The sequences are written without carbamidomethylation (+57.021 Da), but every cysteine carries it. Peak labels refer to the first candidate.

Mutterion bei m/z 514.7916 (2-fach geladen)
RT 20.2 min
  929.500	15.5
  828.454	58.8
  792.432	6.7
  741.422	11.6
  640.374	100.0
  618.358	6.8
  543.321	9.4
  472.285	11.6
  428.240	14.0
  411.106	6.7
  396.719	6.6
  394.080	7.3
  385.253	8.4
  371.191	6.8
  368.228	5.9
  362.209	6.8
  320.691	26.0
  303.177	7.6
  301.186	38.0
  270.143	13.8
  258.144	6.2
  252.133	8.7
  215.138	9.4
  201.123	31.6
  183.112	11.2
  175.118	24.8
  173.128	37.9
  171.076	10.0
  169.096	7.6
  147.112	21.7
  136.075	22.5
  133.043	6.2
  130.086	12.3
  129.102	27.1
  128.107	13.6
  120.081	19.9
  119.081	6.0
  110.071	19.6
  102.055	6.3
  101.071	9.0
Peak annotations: 175.118 is y1, 385.253 is y3, 472.285 is y4, 543.321 is y5, 640.374 is y6, 320.691 is y6²⁺, 741.422 is y7, 828.454 is y8, 929.500 is y9, 201.123 is b2, 368.228 is y3-NH3, 362.209 is y7-H2O²⁺, 183.112 is b2-H2O, 270.143 is b3-H2O, 371.191 is b4-H2O, 173.128 is a2, 169.096 is internal PA
Shortlist: {"VTSTPASPLR": "very high"}
Modified residues: none | Molecular formula: C44H77N13O15 | Calculated monoisotopic mass: 1027.5662 Da | Precursor error: +2.4 ppm | Order taken from the database: P8-L9

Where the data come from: Taxonomy: Actinia fragacea. The sample: extract: SDT buffer protein extract, trypsin digest. Digestion enzyme: trypsin. The mass spectrometer was Q Exactive HF.